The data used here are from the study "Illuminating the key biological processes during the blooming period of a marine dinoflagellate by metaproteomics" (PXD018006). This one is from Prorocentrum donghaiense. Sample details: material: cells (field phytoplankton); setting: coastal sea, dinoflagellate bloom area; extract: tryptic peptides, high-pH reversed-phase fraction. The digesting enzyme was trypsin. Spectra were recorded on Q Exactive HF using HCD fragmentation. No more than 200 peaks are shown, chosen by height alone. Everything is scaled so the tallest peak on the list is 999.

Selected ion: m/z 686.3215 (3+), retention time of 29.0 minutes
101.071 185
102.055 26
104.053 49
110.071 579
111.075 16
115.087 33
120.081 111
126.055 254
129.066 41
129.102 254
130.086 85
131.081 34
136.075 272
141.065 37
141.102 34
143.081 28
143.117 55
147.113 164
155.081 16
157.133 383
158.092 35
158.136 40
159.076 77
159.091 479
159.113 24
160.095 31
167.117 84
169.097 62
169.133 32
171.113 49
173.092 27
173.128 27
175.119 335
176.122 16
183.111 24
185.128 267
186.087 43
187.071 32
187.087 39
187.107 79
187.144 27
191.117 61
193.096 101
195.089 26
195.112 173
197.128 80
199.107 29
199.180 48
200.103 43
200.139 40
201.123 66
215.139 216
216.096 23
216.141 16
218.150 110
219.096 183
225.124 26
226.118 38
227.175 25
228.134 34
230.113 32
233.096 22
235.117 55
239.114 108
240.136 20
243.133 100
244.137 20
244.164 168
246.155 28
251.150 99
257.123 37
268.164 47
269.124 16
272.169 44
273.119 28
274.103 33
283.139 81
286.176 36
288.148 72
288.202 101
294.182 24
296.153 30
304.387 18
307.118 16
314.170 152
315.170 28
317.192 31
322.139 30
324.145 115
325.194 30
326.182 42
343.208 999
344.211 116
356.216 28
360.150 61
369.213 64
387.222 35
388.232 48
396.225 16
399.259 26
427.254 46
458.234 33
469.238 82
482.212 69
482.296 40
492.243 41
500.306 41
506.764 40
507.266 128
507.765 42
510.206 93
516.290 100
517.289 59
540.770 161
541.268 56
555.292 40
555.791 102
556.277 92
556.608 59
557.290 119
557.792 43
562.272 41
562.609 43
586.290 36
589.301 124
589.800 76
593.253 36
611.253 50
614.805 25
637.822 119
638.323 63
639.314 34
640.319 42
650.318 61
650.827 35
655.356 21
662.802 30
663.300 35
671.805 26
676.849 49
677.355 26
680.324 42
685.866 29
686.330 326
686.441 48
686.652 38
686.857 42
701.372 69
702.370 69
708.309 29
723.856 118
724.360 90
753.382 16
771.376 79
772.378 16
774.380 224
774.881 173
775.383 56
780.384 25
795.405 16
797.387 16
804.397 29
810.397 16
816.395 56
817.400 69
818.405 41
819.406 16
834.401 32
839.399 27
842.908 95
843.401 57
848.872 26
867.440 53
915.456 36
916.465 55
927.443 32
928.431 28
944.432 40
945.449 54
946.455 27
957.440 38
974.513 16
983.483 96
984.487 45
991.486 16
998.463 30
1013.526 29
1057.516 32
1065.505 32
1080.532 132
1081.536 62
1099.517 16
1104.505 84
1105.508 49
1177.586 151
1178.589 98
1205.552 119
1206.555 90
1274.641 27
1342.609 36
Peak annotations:
175.119	y1
246.155	y2
343.208	y3
458.234	y4
506.764	y10++
557.290	y11++
614.805	y12++
650.318	y13++
723.856	y14++
774.380	y15++
842.908	y16++
562.272	y16+++
187.071	b2
510.206	b4
611.253	b5
158.092	y1-NH3
326.182	y3-NH3
867.440	y9-NH3
834.401	y16-NH3++
927.443	y17-NH3++
848.872	b16-H2O++
159.076	a2
482.212	a4
680.324	prec-H2O+++
101.071	imm(Q)
110.071	imm(H)
120.081	imm(F)
159.091	imm(W)
111.075	imm(H) isotope
160.095	imm(W) isotope
176.122	y1 isotope
344.211	y3 isotope
557.792	y11++ isotope
562.609	y16+++ isotope
724.360	y14++ isotope
774.881	y15++ isotope
775.383	y15++ 2nd isotope
Candidate peptides: {"DAWHTFADTQGGGVRDPAR": "very likely"}
Chemical formula: C88H129N29O29
Calculated monoisotopic mass: 2055.9511 Da
Bond coverage: 12 of 18
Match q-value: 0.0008
Source protein: Uncharacterized protein (PCOR1329_LOCUS56865, A0ABN9VFR3)
Protein positions: 123-141
Residues whose order the peaks leave open: D1-A2, Q10-R15